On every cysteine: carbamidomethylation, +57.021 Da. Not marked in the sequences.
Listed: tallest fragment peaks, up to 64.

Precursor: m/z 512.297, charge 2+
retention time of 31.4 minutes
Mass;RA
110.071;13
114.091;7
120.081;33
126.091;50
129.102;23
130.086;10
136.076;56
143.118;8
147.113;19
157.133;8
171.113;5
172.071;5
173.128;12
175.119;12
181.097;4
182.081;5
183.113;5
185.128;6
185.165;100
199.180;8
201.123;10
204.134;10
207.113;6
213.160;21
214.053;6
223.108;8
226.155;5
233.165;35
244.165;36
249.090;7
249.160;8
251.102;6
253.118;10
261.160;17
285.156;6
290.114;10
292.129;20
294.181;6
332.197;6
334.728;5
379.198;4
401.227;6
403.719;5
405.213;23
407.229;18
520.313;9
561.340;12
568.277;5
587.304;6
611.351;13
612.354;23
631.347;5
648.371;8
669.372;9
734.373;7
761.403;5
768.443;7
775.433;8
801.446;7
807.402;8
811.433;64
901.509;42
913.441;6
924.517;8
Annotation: 147.113 y1 +K; 244.165 y2 +P; 407.229 y3 +Y; 520.313 y4 +I; 648.371 y5 +Q; 811.433 y6 +Y; 924.517 y7 +I; 213.160 b2 +VI; 129.102 y1-H2O; 130.086 y1-NH3; 226.155 y2-H2O; 631.347 y5-NH3; 185.165 a2; 405.213 IYQ internal; 568.277 YQIY internal; 136.076 Y immonium
Sequence: VIYQIYPK
How sure: 0.99
PTMs: none
Chemical formula: C51H78N10O12
Explained intensity: 44%
Backbone bonds with an ion: 7 of 7
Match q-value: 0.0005
Order not shown by the fragments: none

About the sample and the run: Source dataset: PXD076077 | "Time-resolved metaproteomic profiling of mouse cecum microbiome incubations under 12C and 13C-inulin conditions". Peptides were generated by digestion with trypsin. Data were collected with HCD fragmentation on Orbitrap Fusion.